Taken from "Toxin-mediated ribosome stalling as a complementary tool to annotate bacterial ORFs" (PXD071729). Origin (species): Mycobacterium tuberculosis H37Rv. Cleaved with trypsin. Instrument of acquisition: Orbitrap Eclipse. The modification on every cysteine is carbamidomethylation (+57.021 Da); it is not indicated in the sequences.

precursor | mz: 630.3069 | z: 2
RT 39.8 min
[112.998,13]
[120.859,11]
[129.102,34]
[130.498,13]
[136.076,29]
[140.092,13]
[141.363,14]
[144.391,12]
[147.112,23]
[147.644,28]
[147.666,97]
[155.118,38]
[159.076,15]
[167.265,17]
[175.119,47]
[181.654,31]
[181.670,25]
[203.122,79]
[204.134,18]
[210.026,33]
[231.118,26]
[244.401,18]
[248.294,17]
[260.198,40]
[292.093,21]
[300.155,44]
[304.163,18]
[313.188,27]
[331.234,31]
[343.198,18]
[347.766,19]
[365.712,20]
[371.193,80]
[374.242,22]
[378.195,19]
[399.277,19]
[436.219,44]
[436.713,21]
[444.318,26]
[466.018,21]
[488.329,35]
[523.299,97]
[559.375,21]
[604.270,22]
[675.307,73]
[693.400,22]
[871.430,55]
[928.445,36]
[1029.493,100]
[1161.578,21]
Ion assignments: {"1029.49": "y10", "203.12": "a2", "675.31": "y6", "871.43": "y8", "175.12": "y1", "300.16": "internal VAE", "436.22": "y8²⁺", "928.45": "y9", "231.12": "b2", "604.27": "y5", "304.16": "y2"}
Best match: VMTGPVAEGNER - near certain
Monoisotopic mass: 1258.5976 Da; Mass error: +1.3 ppm; Protein match: NADH-quinone oxidoreductase subunit M (nuoM, P9WIW5); Measured neutral mass: 1258.599 Da; Residues whose order the peaks leave open: V1-M2, P5-V6, E8-N10